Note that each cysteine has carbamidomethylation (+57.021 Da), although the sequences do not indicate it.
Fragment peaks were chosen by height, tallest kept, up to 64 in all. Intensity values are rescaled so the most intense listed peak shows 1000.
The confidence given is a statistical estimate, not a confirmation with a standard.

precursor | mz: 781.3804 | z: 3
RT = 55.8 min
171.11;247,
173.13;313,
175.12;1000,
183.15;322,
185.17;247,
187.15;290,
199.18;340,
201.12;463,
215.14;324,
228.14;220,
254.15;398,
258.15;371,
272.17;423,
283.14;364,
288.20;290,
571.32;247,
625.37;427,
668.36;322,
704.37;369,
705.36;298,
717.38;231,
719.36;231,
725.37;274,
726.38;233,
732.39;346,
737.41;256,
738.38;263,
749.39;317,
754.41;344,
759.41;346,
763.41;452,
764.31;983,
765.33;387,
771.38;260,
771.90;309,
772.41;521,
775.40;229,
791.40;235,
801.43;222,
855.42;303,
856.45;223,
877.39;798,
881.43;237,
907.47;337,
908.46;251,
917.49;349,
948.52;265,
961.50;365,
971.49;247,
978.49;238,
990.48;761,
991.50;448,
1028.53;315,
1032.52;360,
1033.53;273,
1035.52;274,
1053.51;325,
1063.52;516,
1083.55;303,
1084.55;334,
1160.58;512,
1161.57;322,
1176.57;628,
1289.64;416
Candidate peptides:
#1 SPGTWTIYFEGADYESHLLR	high, 90%
PTMs: none | Molecular formula: C108H152N26O33 | Mass error: +7.6 ppm | Bond coverage: 7 of 19 | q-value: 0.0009 | From protein: Afadin (AFDN, P55196) | Residues: 973-992 | Organism: Homo sapiens | Observed mass: 2341.119 Da
Peak labels: 175.12 y1+; 288.20 y2+; 625.37 y5+; 917.49 y7+; 1032.52 y8+; 1160.58 y10+; 1289.64 y11+; 1053.51 b9+; 991.50 y16-H2O++; 725.37 b7-H2O+; 1035.52 b9-H2O+

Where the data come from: Taxon: Homo sapiens. Conditions of this sample: material: kidney biopsy, formalin-fixed paraffin-embedded; clinical group: focal segmental glomerulosclerosis (children). Proteins were cut into peptides with trypsin. The instrument was Q Exactive HF, and the fragmentation method was HCD.